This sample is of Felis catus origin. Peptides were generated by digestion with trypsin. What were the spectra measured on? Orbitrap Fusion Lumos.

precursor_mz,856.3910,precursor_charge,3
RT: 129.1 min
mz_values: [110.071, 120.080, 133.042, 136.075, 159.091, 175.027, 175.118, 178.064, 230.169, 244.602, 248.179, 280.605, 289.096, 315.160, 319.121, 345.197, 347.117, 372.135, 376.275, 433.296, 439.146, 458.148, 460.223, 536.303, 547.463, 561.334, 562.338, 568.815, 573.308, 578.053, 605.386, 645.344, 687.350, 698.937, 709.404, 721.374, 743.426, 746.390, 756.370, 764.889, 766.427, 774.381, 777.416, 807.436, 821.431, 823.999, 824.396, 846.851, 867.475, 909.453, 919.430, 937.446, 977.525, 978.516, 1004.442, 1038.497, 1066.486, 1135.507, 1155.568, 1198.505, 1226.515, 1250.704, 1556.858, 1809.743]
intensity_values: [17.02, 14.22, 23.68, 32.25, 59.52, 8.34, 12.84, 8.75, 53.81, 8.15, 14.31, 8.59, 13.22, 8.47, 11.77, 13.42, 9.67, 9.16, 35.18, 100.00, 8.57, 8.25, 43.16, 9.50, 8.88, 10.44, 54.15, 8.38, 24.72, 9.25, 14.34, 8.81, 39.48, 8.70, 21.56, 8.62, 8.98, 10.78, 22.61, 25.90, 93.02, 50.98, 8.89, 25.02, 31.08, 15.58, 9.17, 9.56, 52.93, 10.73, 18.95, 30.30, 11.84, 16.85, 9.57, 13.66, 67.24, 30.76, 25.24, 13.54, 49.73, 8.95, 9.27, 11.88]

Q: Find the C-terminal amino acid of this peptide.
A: Lysine, written K.

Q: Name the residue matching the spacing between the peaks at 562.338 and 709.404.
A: The spacing of 147.066 matches phenylalanine (F), whose residue mass is 147.068.

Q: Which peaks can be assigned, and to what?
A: y1 (376.275) | y2 (433.296) | y3 (562.338) | y4 (709.404) | y5 (766.427) | y6 (867.475) | y8 (1155.568) | b1 (345.197) | b2 (460.223) | b3 (573.308) | b4 (687.350) | b5 (774.381) | b6 (937.446) | b7 (1066.486) | b8 (1226.515) | y7-H2O (977.525) | y7-NH3 (978.516) | b5-H2O (756.370) | b6-H2O (919.430) | a5 (746.390) | a6 (909.453) | a7 (1038.497) | int C[Carbamidomethyl]Q (289.096) | int C[Carbamidomethyl]W-CO (319.121) | int C[Carbamidomethyl]W (347.117) | F immonium (120.080) | C(cam) immonium (133.042) | Y immonium (136.075) | W immonium (159.091) | intact tag (230.169)

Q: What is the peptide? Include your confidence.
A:
* [TMT6plex]-DDINSYEC[Carbamidomethyl]WC[Carbamidomethyl]QTGFEGK[TMT6plex]	0.99

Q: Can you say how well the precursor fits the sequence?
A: The calculated value is m/z 856.3909, and the resulting error is +0.1 ppm.

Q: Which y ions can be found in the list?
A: y1, y2, y3, y4, y5, y6 and y8.